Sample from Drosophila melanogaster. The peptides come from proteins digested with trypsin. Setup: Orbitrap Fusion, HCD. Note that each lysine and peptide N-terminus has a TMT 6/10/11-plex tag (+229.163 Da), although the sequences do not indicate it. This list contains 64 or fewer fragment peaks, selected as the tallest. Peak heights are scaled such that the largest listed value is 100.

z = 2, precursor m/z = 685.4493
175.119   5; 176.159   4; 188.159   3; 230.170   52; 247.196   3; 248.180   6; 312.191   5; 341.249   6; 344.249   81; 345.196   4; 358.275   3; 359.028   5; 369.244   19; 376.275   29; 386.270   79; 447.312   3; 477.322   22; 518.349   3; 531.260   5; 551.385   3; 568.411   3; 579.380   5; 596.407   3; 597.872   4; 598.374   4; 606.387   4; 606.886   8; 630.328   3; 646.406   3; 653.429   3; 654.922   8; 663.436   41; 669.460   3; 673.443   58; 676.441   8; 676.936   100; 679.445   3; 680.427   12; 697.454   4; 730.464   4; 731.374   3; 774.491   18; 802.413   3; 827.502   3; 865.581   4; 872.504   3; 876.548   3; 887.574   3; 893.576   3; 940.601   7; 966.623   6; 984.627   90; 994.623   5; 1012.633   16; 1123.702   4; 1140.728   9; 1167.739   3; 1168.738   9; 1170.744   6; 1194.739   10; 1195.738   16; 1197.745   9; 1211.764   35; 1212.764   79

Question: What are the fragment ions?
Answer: 230.17 whole tag, 312.19 int(PIT), 358.28 a1, 376.28 y1, 386.27 b1, 477.32 y2, 568.41 a3, 579.38 b3-NH3, 596.41 b3, 669.46 a4, 673.44 y4, 676.44 p-H2O²⁺, 676.94 p-NH3²⁺, 679.45 b4-H2O, 680.43 b4-NH3, 697.45 b4, 774.49 y5, 865.58 a6, 876.55 b6-NH3, 887.57 y6, 893.58 b6, 966.62 y7-H2O, 984.63 y7, 994.62 b7

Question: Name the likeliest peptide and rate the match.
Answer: RPITPVTK, very strong

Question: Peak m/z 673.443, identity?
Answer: m/z 673.443 is due to y4, that is, the last 4 residues (PVTK), charge 1+.

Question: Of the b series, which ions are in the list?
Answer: b1, b3, b4, b6 and b7.